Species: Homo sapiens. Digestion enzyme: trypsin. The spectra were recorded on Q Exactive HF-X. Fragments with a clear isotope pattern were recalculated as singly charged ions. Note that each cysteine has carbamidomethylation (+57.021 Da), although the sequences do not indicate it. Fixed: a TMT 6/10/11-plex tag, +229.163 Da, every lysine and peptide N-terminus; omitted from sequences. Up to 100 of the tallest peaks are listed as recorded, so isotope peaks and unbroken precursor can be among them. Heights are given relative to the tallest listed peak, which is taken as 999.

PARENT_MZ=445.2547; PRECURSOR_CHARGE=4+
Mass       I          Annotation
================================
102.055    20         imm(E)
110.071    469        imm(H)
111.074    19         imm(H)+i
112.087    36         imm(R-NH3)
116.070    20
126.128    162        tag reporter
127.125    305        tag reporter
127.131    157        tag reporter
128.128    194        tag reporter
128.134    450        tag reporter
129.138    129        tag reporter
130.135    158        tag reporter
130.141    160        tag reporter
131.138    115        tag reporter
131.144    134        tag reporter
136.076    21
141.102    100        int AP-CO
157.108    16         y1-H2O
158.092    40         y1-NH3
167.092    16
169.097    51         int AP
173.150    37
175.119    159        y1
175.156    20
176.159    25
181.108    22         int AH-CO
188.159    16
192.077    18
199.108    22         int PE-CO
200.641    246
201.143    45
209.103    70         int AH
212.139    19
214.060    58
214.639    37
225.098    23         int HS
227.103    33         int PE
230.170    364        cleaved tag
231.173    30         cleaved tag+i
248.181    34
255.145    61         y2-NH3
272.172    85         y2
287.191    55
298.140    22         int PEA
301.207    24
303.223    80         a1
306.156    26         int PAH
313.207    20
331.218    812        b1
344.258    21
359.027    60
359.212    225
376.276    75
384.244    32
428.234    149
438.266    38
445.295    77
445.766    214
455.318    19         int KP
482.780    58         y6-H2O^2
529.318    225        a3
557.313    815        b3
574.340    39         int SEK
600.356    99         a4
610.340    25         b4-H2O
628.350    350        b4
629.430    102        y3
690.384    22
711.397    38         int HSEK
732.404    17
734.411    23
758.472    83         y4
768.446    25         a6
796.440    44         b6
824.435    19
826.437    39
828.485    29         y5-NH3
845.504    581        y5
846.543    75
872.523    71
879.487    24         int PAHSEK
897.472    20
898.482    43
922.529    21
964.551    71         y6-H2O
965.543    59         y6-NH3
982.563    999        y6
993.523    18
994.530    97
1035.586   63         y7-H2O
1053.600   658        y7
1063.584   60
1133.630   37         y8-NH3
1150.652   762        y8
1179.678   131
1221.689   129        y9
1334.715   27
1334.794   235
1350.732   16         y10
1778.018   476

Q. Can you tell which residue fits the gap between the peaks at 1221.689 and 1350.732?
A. Subtraction gives 129.043, which matches the residue mass of glutamate (E) (129.043).

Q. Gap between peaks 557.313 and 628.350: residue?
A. With a residue mass of 71.037, alanine (A) matches the gap of 71.037.

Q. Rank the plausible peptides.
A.
1) TPEAPAHSEKPR, secure, 99%

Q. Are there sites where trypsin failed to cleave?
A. Zero.